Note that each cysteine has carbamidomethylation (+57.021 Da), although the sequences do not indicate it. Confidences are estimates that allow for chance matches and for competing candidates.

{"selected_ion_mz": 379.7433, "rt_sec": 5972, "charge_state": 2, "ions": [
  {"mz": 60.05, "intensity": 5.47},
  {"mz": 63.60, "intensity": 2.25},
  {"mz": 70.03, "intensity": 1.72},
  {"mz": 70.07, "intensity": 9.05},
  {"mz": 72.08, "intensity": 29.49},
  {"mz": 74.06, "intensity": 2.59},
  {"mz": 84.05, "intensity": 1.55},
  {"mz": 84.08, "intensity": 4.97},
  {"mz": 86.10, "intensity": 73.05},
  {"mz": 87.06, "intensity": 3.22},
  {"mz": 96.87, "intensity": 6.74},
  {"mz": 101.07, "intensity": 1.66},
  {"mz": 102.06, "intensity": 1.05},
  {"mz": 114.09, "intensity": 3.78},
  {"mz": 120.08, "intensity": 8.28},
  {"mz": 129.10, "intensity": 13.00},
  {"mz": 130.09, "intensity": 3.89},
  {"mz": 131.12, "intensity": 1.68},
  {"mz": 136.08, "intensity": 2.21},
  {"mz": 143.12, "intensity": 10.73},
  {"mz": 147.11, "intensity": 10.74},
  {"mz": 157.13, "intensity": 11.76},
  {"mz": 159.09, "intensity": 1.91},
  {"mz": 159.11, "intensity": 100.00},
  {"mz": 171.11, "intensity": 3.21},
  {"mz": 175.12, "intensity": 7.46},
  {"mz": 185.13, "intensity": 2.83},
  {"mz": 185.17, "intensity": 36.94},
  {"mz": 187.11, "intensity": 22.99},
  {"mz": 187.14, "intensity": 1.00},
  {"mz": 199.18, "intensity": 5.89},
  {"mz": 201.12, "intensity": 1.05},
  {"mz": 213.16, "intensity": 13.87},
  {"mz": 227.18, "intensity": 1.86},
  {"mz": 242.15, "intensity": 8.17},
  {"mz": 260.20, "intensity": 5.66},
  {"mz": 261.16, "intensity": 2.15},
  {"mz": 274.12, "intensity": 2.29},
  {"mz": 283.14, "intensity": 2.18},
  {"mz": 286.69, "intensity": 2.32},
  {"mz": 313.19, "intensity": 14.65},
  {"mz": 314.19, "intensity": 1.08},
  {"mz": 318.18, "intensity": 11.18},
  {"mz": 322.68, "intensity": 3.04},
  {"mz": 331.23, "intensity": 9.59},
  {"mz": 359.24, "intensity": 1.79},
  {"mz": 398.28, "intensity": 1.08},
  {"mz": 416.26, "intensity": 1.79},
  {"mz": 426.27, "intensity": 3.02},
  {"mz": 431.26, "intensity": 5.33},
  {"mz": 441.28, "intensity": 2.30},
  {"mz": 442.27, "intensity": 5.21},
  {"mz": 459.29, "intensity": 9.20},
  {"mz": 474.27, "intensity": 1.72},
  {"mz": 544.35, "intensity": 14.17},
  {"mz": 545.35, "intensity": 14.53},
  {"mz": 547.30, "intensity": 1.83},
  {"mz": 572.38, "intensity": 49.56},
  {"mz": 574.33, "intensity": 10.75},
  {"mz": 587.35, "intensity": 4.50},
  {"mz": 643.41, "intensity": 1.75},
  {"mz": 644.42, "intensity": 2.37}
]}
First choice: SVLQALK
Match confidence: very high
Chemical formula: C34H63N9O10
Intensity explained: 65%
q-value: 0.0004
Residues whose order the peaks leave open: S1-V2
What each peak is:
60.05 → a1
72.08 → V immonium
84.05 → Q-NH3 immonium
84.08 → K-NH3 immonium
86.10 → L/I immonium
101.07 → Q immonium
129.10 → y1-H2O
130.09 → y1-NH3
147.11 → y1
157.13 → internal-AL-CO
159.11 → a2
185.13 → internal-AL
187.11 → b2
242.15 → internal-LQ
260.20 → y2
286.69 → y5++
313.19 → internal-LQA
331.23 → y3
426.27 → internal-LQAL
441.28 → y4-H2O
442.27 → y4-NH3
459.29 → y4
572.38 → y5
Likely interfering peptide: LVLIGNK/2 at m/z 378.75, with b2 213.16, y2 261.16, y3 318.18, y4 431.26, y5 544.35, y6 643.41

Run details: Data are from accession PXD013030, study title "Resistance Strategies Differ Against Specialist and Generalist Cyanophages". Experimental condition: organism: Synechococcus; treatment: cyanophage infection. Digestion protease: trypsin. Spectra from Q Exactive, fragmentation method HCD.